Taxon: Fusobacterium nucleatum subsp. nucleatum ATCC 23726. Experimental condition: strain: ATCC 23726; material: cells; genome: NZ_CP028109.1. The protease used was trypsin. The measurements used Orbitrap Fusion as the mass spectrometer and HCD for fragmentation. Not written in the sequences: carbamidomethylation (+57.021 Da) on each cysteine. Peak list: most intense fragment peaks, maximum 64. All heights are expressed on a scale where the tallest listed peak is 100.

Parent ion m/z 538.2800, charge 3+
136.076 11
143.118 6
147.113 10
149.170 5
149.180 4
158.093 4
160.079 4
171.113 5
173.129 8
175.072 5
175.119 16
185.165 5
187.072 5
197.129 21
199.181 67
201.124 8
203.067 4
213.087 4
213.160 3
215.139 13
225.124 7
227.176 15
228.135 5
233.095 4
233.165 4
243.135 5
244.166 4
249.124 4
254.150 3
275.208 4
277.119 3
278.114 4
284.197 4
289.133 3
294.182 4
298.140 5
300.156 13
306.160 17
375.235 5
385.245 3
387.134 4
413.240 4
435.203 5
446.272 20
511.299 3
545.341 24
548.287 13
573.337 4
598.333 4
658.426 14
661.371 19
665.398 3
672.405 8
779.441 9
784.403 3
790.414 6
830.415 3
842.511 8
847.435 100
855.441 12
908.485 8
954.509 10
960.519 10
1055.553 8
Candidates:
- ELDSLFENYNLKK (prob. 0.90)
Calculated mass: 1611.8144 Da; Mass error: +2.3 ppm; Organism: Fusobacterium nucleatum; Measured neutral mass: 1611.818 Da; Order not shown by the fragments: E1-L2, D3-L5, Y9-L11
Matched peaks:
mz,ion
136.076,immonium Y
147.113,y1
215.139,a2
225.124,b2-H2O
243.135,b2
275.208,y2
665.398,y5
779.441,y6
908.485,y7
1055.553,y8
Looks chimeric with: LIGEIIEMR (2+), giving y1 175.119, b2 227.176, b3 284.197, y2 306.160, b4 413.240, y3 435.203, y4 548.287, y5 661.371, y6 790.414, y7 847.435, y8 960.519